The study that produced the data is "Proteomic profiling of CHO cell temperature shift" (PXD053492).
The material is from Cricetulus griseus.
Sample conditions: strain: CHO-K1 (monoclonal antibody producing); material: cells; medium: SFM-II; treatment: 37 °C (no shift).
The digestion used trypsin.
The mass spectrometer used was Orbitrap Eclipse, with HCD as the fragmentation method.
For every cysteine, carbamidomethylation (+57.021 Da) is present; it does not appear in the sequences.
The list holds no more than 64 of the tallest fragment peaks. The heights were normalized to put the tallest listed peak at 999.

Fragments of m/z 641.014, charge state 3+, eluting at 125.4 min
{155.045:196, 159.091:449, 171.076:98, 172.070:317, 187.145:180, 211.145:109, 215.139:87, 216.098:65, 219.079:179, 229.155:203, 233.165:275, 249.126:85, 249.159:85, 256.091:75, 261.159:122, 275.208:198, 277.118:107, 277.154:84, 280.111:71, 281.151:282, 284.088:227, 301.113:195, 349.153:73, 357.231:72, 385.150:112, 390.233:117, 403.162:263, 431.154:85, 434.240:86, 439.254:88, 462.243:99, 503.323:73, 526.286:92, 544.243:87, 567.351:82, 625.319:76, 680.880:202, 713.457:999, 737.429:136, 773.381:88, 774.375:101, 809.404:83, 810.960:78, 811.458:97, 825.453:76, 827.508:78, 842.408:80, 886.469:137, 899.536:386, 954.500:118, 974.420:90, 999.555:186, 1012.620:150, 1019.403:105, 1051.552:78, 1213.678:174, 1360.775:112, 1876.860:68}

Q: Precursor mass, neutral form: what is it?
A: A neutral mass of 1920.020 Da follows from (m/z − 1.00728) × 3.

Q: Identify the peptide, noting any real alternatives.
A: GNEFLFSNLWPLLDKK
Confidence: 0.90

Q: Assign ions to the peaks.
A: 155.045 [b2-NH3], 159.091 [imm. W], 172.070 [b2], 211.145 [internal PL], 233.165 [internal FL-CO], 261.159 [internal FL], 275.208 [y2], 277.118 [internal EF], 284.088 [b3-NH3], 301.113 [b3], 349.153 [internal FSN], 357.231 [y6++], 390.233 [y3], 431.154 [b4-NH3], 439.254 [internal PLLD], 503.323 [y4], 544.243 [b5-NH3], 567.351 [internal PLLDK], 680.880 [y11++], 713.457 [y6], 737.429 [y12++], 810.960 [y13++], 811.458 [y13++ iso1], 899.536 [y7], 1012.620 [y8], 1213.678 [y10], 1360.775 [y11]

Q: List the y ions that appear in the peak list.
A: y2, y3, y4, y6, y7, y8, y10, y11, y12 and y13.